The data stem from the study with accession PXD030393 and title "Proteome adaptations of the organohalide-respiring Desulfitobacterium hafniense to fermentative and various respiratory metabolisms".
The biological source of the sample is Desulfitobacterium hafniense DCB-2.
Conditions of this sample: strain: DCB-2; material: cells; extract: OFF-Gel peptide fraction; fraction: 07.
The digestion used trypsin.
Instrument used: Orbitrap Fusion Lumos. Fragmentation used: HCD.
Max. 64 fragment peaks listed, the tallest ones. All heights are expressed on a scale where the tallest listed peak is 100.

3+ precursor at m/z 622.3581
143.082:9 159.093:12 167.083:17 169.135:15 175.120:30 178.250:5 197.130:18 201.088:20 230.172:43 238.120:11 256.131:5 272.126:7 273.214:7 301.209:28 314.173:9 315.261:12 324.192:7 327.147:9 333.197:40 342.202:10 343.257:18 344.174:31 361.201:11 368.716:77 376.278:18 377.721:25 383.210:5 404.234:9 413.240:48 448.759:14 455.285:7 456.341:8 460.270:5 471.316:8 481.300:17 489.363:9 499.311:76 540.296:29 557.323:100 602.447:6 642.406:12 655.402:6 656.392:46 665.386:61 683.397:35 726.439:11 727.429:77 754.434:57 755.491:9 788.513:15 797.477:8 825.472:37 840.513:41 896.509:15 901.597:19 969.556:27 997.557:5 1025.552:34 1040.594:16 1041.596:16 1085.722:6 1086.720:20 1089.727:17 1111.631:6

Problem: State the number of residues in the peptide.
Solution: 16 amino acid residues.

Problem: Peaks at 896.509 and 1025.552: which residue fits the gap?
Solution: The spacing of 129.043 matches glutamate (E), whose residue mass is 129.043.

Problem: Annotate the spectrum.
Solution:
| m/z | ion |
|---|---|
| 557.32 | y4 |
| 727.43 | y6 |
| 499.31 | b3 |
| 665.39 | b5-H2O |
| 754.43 | b6 |
| 413.24 | internal ELAV |
| 656.39 | y5 |
| 230.17 | tag ion |
| 840.51 | y7 |
| 825.47 | b7 |
| 683.40 | b5 |
| 1025.55 | b9 |
| 344.17 | y2-NH3 |
| 175.12 | y1 |
| 540.30 | y4-NH3 |
| 301.21 | b1 |
| 969.56 | y8 |
| 201.09 | internal AE |
| 197.13 | internal VP |
| 481.30 | b3-H2O |
| 1041.60 | y9 isotope |
| 1040.59 | y9 |
| 896.51 | b8 |
| 169.14 | internal VP-CO |
| 159.09 | Imm-W |
| 726.44 | a6 |
| 238.12 | internal PSA-H2O |
| 361.20 | y2 |
| 314.17 | internal AEL |
| 143.08 | internal AA |
| 797.48 | a7 |
| 471.32 | a3 |
| 273.21 | a1 |
| 272.13 | internal AAE |
| 655.40 | a5 |
| 1111.63 | y10 |
| 997.56 | a9 |
| 256.13 | internal PSA |
| 383.21 | internal PVW |
| 460.27 | y3 |

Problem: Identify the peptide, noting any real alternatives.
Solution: (tmt)-APTPSAAAELAVPVWR (99%)

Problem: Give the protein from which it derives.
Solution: Exodeoxyribonuclease 7 large subunit (xseA, Q24V00), residues 254 to 269.

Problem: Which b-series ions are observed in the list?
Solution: b1, b3, b5, b6, b7, b8 and b9.

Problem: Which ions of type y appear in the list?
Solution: y1, y2, y3, y4, y5, y6, y7, y8, y9 and y10.

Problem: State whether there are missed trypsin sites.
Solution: No.